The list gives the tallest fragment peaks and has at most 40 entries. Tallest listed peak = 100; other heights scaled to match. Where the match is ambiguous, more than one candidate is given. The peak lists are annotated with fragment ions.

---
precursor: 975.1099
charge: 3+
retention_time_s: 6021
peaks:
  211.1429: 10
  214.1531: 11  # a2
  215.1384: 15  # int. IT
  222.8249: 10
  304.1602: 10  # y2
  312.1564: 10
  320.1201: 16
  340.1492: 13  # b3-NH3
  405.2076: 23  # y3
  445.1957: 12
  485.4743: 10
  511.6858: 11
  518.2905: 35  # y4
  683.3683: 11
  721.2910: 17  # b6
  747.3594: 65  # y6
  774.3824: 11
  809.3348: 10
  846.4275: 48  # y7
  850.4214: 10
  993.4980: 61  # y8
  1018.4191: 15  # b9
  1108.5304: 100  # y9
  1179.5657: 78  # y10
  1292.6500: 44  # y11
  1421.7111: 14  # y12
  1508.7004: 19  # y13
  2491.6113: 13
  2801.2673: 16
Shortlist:
#1 QIDC[Carbamidomethyl]FGPAEFSYSELADFVNDITER (prob. 99%)
Chemical formula: C129H187N31O45S | Precursor error: +2.1 ppm | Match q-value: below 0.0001 | Source protein: NAD-dependent epimerase/dehydratase domain-containing protein (PHATRDRAFT_17671, B7FQ48)

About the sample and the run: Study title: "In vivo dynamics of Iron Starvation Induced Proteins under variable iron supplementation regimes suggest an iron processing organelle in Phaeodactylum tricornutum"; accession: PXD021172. This one is from Phaeodactylum tricornutum. Recorded for this sample: material: cells. The proteins underwent trypsin digestion. The measurements were made on Q Exactive Plus.